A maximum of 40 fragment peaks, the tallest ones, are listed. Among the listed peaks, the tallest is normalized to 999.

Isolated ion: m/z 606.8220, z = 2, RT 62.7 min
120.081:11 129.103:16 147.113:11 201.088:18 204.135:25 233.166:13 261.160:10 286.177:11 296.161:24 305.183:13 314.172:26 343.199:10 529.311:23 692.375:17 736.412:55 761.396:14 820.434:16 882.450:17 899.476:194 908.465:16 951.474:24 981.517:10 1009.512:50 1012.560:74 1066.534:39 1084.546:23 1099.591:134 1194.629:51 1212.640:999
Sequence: (+42.01)-ASLYQRFTGK
Est. probability: 99%
Alternatives: none
Mass error: -0.4 ppm
Protein: A-type potassium channel modulatory protein DPP6 (DPP6, P42658)
Position in protein: 2-11
Species: Homo sapiens
Stretches of unproven order: Q5-R6
Fragment assignments:
120.08	F immonium
129.10	y1-H2O
147.11	y1
201.09	b2
204.14	y2
286.18	a3
296.16	b3-H2O
305.18	y3
314.17	b3
736.41	y6
761.40	b6
882.45	y7-NH3
899.48	y7
908.47	b7
981.52	a8
1009.51	b8
1012.56	y8
1066.53	b9
1099.59	y9
1212.64	prec

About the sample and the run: The sample comes from Homo sapiens. Immunopeptidomics of the human ECN90 beta-cell line, resting or exposed to interferon-alpha, to see how the cytokine changes the HLA class I peptide repertoire. Only interferon-alpha-treated runs are present in this subset, with biological replicates split into odd and even HPLC fractions. Sample conditions: strain: ECN90 beta-cell line; material: pancreatic beta cells; treatment: interferon-alpha; fraction: odd HPLC fractions pool. Digestion: none; peptides measured without protease treatment. Tandem mass spectra were obtained on Q Exactive HF.